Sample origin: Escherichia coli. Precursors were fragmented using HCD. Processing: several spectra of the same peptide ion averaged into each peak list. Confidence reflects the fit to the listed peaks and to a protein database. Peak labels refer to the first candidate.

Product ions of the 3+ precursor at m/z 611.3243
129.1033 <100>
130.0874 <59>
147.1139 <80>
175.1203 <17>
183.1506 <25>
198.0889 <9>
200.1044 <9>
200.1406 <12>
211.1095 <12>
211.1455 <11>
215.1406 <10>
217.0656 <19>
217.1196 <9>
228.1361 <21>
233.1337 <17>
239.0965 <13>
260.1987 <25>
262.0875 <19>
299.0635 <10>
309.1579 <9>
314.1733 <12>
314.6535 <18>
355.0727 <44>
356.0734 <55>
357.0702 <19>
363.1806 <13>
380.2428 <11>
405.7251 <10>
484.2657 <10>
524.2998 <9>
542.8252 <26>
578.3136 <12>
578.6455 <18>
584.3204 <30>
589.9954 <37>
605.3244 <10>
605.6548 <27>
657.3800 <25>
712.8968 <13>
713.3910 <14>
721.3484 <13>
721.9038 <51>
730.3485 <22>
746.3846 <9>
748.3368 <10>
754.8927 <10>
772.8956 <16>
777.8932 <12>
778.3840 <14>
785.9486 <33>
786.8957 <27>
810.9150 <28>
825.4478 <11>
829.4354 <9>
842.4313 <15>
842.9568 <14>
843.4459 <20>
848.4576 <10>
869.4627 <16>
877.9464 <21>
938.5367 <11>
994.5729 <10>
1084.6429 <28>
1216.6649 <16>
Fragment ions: 129.1033 -> y(1)-H2O, 147.1139 -> y(1), 130.0874 -> y(1)-NH3, 721.9038 -> y(12)²⁺, 589.9954 -> prec-CH4SO³⁺, 785.9486 -> y(13)²⁺, 1084.6429 -> y(9), 605.6548 -> prec-NH3³⁺, 786.8957 -> b(13)²⁺, 542.8252 -> y(9)²⁺, 260.1987 -> y(2), 183.1506 -> internal-PI-CO, 657.3800 -> y(11)²⁺, 730.3485 -> b(12)²⁺, 262.0875 -> b(2), 778.3840 -> b(13)-NH3²⁺, 713.3910 -> y(12)-NH3²⁺, 712.8968 -> y(12)-H2O²⁺, 721.3484 -> b(12)-H2O²⁺, 777.8932 -> b(13)-H2O²⁺, 380.2428 -> y(6)²⁺, 211.1455 -> internal-PI, 605.3244 -> prec-H2O³⁺, 748.3368 -> b(6), 215.1406 -> internal-TL, 524.2998 -> y(13)³⁺, 198.0889 -> b(2)-CH4SO
Likeliest peptide: M(+15.99)NKETQPIDRETLLK [99%]
Formula: C77H134N22O27S | Theoretical neutral mass: 1830.9509 Da | Protein's organism: Escherichia coli | Order not fixed by the main ion series: M1-N2, T5-Q6, P7-D9, R10-T12